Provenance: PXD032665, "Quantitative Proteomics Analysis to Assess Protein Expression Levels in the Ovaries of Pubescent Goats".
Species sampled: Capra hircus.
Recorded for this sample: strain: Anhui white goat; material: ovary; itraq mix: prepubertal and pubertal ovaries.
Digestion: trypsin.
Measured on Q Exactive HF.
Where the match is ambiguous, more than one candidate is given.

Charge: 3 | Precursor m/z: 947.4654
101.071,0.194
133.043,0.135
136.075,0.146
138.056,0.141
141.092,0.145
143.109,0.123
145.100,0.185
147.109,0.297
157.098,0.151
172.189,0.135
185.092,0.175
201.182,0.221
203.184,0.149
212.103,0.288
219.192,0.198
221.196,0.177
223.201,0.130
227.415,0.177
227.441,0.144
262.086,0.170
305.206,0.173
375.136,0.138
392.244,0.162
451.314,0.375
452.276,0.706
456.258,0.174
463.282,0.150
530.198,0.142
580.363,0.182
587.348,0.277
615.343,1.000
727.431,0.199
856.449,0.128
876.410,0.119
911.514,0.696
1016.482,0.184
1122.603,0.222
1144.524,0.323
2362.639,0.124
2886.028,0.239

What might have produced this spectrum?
{"(itraq8)-FYPSGC(cam)QVTC(cam)VDPNPSFEK(itraq8)": 0.99}

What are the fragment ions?
101.071 → imm Q
133.043 → imm C(cam)
136.075 → imm Y
157.098 → internal PS-28
185.092 → internal PS
212.103 → internal PN
262.086 → internal TC(cam)
375.136 → internal C(cam)VD
451.314 → y1
452.276 → b1
456.258 → y5^2
530.198 → internal PSGC(cam)Q
580.363 → y2
587.348 → a2
615.343 → b2
727.431 → y3
856.449 → b5
911.514 → y5
1016.482 → b6
1122.603 → y7
1144.524 → b7

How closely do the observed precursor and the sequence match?
Theoretical m/z 947.4663; mass error -0.9 ppm.